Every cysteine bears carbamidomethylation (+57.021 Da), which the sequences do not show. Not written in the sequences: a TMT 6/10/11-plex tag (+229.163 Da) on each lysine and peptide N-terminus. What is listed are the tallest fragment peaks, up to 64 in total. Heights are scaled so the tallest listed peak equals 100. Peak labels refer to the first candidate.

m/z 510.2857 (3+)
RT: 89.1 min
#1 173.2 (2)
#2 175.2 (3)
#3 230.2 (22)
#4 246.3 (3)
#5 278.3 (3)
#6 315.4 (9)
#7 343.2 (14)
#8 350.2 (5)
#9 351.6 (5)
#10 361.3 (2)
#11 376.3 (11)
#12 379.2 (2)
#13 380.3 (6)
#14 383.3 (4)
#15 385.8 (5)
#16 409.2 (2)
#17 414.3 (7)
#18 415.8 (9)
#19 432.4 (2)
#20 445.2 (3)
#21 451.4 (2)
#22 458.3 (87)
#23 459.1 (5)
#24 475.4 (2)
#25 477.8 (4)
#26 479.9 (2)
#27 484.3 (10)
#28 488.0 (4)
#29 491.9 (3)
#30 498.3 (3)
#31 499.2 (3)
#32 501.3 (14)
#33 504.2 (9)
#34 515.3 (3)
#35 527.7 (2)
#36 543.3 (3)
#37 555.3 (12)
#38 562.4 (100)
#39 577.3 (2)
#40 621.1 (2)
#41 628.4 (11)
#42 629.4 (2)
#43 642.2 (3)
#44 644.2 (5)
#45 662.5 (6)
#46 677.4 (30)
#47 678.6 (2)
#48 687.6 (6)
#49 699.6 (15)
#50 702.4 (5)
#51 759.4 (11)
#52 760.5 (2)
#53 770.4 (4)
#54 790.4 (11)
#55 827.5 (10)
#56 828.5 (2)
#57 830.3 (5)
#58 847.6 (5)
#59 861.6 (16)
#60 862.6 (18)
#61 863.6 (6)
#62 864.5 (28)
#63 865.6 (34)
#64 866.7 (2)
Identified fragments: 175.2 [y1]; 246.3 [y2]; 383.3 [y3]; 484.3 [y4]; 555.3 [y5]; 702.4 [y6]; 759.4 [y7]; 380.3 [y7²⁺]; 415.8 [y8²⁺]; 515.3 [b3]; 628.4 [b4]; 699.6 [b5]; 770.4 [b6]; 385.8 [b6²⁺]; 827.5 [b7]; 414.3 [b7²⁺]; 629.4 [b4 13C]; 760.5 [y7 13C]; 828.5 [b7 13C]
Hits:
1. GLDLAAGFATHAR (99%)
PTMs: only the fixed ones; Chemical formula: C65[13C]4H110N19[15N]O19; Theoretical neutral mass: 1527.8361 Da; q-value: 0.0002; Observed mass: 1527.835 Da

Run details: Species: Paratrimastix pyriformis. Sample conditions: material: cells; tmt channels: differential centrifugation subcellular fractions (LOPIT). The digesting enzyme was trypsin. Data were collected with CID fragmentation on Orbitrap Fusion. Fragment m/z values are accurate only to about 0.5.